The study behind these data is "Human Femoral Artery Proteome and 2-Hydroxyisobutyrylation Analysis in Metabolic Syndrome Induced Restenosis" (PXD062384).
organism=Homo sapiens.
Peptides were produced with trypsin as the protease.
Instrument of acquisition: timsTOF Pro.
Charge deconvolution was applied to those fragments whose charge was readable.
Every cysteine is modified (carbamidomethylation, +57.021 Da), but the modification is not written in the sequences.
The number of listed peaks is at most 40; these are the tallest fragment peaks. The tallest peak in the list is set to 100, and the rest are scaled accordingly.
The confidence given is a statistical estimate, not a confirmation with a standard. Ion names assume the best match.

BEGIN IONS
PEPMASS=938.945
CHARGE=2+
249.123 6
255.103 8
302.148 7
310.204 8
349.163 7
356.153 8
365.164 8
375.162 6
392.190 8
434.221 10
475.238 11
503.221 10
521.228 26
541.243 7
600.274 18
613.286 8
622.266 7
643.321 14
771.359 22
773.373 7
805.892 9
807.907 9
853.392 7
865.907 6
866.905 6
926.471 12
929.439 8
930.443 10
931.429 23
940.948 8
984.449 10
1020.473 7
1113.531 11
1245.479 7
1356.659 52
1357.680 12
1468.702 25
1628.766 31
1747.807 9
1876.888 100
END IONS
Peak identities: b2+ 249.123, PFG internal 302.148, b4-H2O+ 375.162, y4+ 434.221, b5-H2O+ 503.221, b5+ 521.228, b6-H2O+ 600.274, y7+ 771.359, y16-H2O++ 805.892, y8-NH3+ 853.392, b17++ 865.907, precursor-NH3++ 930.443, y13+ 1356.659, y16+ 1628.766, precursor+ 1876.888
Likeliest peptide: FTGSQPFGQGVEHATAN[Deamidated]K
Probability correct: 55%
Next best: -
Observed mass: 1875.875 Da